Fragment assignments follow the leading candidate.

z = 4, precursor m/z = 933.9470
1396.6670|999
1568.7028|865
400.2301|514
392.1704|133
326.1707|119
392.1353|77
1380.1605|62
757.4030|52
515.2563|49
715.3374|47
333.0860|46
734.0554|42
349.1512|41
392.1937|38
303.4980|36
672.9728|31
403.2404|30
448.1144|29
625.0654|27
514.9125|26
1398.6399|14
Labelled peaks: 400.2301 -> y3 | 515.2563 -> y4 | 715.3374 -> y6 | 1396.6670 -> y12 | 349.1512 -> b3 | 326.1707 -> int(PVE) | 333.0860 -> int(DC(cam)G) | 448.1144 -> int(DC(cam)GD)
Assignment: SNFFQLVAEDGIQLTDC(cam)GDIIPVELNEAEDPQR
Chance of being right: 60%
Competing matches: none close

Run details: Sample species: Schistosoma mansoni. Recorded for this sample: material: esophageal fragment; time: adult, 45 days after mouse infection. Proteins were cut into peptides with trypsin.